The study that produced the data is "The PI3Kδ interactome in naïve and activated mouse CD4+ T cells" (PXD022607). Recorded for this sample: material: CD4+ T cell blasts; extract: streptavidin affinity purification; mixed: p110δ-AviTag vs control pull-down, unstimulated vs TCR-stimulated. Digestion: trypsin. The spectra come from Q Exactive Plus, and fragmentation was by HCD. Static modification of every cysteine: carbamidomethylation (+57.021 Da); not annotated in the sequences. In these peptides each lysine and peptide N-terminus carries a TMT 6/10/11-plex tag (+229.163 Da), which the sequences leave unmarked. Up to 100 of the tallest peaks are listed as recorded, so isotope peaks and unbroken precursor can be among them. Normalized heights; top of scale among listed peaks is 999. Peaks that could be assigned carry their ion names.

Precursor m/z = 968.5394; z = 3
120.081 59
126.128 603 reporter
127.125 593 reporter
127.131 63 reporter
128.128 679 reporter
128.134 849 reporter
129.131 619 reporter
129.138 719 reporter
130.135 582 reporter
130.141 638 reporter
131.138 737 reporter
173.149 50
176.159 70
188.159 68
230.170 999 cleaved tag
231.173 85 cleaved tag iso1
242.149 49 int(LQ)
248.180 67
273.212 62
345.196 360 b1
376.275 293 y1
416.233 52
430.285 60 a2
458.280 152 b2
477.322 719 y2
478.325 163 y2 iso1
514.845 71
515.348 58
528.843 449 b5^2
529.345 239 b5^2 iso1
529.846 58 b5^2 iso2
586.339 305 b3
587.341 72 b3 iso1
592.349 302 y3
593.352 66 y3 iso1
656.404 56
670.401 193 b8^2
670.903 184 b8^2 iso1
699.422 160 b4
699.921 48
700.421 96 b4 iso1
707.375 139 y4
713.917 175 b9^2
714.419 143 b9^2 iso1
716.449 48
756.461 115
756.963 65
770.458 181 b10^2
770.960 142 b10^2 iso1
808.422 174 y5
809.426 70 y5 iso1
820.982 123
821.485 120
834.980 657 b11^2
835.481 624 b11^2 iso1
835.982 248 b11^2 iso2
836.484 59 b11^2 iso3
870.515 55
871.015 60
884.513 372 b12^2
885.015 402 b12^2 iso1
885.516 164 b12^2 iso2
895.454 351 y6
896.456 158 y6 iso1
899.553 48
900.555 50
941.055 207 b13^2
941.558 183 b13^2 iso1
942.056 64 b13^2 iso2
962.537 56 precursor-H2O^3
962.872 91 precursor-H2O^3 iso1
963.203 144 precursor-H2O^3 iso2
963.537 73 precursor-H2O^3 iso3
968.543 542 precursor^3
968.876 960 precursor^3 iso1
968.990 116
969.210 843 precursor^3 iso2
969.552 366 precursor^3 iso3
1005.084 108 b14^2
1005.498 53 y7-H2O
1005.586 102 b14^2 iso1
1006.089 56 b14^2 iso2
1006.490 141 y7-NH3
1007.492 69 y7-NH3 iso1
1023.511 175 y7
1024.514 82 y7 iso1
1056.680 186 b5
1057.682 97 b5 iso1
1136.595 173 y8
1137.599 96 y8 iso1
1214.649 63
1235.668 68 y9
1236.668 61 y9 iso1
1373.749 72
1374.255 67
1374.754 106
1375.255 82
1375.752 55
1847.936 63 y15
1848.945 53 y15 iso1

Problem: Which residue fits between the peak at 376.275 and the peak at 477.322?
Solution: A gap of 101.047 fits threonine (T), residue mass 101.048.

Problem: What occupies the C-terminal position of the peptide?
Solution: Residue: lysine (K).

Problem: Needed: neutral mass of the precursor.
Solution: It is 2902.596 Da, since (m/z − 1.00728) × 3 gives that value.

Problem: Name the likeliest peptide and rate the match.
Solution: DLQIKPGESLEVIQSTDDTK, very high

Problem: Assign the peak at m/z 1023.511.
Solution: The identity of the m/z 1023.511 peak is y7: the last 7 residues (QSTDDTK), charge 1+.